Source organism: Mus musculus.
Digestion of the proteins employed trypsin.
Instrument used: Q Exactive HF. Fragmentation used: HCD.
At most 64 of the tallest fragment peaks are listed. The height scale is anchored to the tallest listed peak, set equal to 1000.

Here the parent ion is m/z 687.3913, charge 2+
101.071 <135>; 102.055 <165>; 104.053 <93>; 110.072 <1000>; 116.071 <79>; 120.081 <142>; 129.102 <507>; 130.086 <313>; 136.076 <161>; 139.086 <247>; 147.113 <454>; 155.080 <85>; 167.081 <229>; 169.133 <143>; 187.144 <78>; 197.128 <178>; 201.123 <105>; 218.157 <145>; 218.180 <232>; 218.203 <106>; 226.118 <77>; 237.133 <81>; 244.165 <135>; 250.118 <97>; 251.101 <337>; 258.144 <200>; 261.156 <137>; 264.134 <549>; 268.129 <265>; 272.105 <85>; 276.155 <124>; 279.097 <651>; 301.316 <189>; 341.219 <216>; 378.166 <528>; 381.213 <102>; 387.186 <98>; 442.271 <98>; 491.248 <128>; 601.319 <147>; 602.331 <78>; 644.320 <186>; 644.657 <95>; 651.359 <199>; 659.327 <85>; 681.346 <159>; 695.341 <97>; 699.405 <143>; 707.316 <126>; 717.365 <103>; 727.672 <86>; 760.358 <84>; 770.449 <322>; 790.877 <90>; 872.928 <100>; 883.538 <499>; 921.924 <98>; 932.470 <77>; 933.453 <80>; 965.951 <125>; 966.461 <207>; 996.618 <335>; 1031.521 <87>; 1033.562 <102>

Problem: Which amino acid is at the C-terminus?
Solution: K, lysine.

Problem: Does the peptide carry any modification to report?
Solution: No, none.

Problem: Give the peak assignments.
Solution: 147.11 = y1 +K; 244.17 = y2 +P; 341.22 = y3 +P; 442.27 = y4 +T; 699.41 = y6 +TR; 770.45 = y7 +A; 883.54 = y8 +L; 996.62 = y9 +I; 279.10 = b2 +DY; 378.17 = b3 +V; 491.25 = b4 +I; 1033.56 = b9; 129.10 = y1-H2O; 130.09 = y1-NH3; 251.10 = a2; 136.08 = imm(Y)

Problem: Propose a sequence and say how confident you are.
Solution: DYVILATRTPPK [99%]

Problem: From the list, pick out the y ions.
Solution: y1, y2, y3, y4, y6, y7, y8 and y9.